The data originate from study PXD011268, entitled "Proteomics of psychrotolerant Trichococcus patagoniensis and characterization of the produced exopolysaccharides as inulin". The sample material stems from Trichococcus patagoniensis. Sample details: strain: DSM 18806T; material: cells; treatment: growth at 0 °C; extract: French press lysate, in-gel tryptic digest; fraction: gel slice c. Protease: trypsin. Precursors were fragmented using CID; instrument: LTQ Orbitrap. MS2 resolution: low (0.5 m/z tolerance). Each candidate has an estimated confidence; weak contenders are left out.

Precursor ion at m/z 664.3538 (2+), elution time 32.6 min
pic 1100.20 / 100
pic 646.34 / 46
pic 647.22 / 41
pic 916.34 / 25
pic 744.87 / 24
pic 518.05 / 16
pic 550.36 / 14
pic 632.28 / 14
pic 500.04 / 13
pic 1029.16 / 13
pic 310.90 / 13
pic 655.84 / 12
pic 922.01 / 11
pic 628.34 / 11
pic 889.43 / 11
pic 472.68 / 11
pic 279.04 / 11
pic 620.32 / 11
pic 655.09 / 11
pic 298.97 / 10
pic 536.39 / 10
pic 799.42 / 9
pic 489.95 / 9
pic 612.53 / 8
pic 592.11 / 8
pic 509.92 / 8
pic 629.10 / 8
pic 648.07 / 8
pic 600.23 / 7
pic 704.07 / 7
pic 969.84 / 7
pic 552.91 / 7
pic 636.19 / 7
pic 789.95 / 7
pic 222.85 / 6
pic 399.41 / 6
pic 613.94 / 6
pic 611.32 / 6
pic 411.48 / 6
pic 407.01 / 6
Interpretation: VQAITDFTAYAK
Est. probability: 90%
Runners-up: none close
Matched intensity: 34%
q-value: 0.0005
From protein: DUF4015 domain-containing protein (C8U37_10887, A0A2T5IL52)
Precursor neutral mass: 1326.693 Da
Peaks accounted for: b3 298.97 | y5 552.91 | a6 600.23 | b6-NH3 611.32 | b6 628.34 | prec-H2O²⁺ 655.09 | y8 916.34 | y9 1029.16 | y10 1100.20